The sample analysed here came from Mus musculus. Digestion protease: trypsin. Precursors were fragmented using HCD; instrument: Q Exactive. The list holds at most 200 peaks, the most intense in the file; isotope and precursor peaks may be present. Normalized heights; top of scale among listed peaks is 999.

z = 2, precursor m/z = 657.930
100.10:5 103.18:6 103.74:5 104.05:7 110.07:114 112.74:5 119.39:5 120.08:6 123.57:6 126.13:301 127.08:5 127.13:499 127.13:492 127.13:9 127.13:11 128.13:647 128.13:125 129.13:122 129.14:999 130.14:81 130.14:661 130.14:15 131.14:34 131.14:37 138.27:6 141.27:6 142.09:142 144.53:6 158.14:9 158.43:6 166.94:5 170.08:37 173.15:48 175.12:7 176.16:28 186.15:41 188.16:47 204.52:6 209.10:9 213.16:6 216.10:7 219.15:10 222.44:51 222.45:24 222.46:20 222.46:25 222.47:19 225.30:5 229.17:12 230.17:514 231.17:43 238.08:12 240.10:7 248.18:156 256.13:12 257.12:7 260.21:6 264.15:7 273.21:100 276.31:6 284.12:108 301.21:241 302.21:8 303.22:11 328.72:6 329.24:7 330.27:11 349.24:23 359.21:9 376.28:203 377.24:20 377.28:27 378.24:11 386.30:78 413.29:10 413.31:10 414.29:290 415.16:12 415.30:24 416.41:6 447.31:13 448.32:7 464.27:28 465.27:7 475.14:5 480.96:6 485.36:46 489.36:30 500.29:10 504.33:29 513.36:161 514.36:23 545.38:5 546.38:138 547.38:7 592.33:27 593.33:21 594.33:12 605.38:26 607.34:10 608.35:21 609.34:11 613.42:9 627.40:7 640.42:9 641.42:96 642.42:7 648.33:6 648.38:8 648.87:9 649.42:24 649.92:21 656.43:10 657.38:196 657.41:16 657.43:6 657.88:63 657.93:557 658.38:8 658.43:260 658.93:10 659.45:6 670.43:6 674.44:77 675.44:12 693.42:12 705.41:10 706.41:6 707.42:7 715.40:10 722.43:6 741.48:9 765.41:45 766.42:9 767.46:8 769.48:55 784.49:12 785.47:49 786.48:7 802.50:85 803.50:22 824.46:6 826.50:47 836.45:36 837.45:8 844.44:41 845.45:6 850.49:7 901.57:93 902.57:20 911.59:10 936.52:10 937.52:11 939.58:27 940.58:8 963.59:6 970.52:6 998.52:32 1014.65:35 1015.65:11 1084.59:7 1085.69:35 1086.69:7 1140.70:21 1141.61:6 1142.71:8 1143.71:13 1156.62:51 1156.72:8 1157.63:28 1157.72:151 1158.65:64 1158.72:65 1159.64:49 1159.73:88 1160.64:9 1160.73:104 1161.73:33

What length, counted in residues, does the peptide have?
It contains 8 residues.

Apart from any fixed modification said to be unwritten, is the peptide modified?
Yes. On the peptide: a TMT 6/10/11-plex tag on the N-terminus and a TMT 6/10/11-plex tag on K8.

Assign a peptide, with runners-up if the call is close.
[TMT6plex]-ALVQQGLK[TMT6plex]
Confidence: 99%

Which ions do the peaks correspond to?
129.14 → tag reporter
130.14 → tag reporter
128.13 → tag reporter
657.93 → p 2+
230.17 → whole tag
127.13 → tag reporter
127.13 → tag reporter
126.13 → tag reporter
414.29 → b2
658.43 → p 2+ isotope
301.21 → b1
376.28 → y1
513.36 → b3
546.38 → y3
128.13 → tag reporter
129.13 → tag reporter
273.21 → a1
641.42 → b4
901.57 → y6
802.50 → y5
130.14 → tag reporter
386.30 → a2
674.44 → y4
769.48 → b5
785.47 → y5-NH3
826.50 → b6
485.36 → a3
231.17 → whole tag isotope
131.14 → tag reporter
1014.65 → y7
131.14 → tag reporter
489.36 → y2
377.28 → y1 isotope
939.58 → b7
649.42 → p-NH3 2+
415.30 → b2 isotope
514.36 → b3 isotope
803.50 → y5 isotope
649.92 → p-NH3 2+ isotope
902.57 → y6 isotope
130.14 → tag reporter
675.44 → y4 isotope
1015.65 → y7 isotope
127.13 → tag reporter
658.93 → p 2+ 2nd isotope
911.59 → a7
656.43 → y4-H2O
741.48 → a5
613.42 → a4
127.13 → tag reporter
302.21 → b1 isotope
940.58 → b7 isotope
547.38 → y3 isotope
642.42 → b4 isotope
786.48 → y5-NH3 isotope
257.12 → int. QQ
213.16 → int. LV
657.43 → y4-H2O isotope

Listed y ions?
y1, y2, y3, y4, y5, y6 and y7.